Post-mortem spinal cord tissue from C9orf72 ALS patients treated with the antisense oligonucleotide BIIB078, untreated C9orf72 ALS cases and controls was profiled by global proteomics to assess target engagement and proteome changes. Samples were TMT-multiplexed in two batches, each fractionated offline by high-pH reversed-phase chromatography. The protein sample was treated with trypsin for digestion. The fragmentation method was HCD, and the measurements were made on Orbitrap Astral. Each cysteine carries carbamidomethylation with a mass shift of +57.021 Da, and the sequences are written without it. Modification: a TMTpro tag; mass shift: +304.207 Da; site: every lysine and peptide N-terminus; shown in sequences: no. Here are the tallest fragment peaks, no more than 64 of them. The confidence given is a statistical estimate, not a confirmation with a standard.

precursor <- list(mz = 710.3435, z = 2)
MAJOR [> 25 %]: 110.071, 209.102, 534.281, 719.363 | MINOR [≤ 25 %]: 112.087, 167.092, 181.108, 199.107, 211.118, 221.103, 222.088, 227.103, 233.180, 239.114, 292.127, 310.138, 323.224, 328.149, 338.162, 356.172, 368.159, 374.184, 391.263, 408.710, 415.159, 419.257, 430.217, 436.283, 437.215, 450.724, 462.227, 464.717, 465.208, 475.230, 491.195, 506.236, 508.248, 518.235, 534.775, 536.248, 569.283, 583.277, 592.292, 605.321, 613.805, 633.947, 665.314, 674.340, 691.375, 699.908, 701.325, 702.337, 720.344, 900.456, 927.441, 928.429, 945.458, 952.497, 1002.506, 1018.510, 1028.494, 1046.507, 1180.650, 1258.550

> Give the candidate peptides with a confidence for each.
1. NDANPETHAF (0.99)

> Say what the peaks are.
* 110.071 = immonium H
* 719.363 = b4
* 209.102 = internal HA
* 534.281 = b2
* 945.458 = b6
* 239.114 = internal TH
* 310.138 = internal PET-H2O
* 1028.494 = b7-H2O
* 605.321 = b3
* 1046.507 = b7
* 227.103 = internal PE
* 374.184 = y3
* 328.149 = internal PET
* 211.118 = internal TH-CO
* 702.337 = b4-NH3
* 199.107 = internal PE-CO
* 181.108 = internal HA-CO
* 701.325 = y6
* 536.248 = internal PETHA
* 583.277 = b8-H2O^2
* 475.230 = y4
* 592.292 = b8^2
* 419.257 = b1
* 356.172 = y3-H2O
* 1018.510 = a7
* 928.429 = b6-NH3
* 465.208 = internal PETH
* 221.103 = internal TH-H2O
* 368.159 = internal ETH
* 391.263 = a1
* 927.441 = b6-H2O

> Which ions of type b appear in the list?
b1, b2, b3, b4, b6, b7 and b8.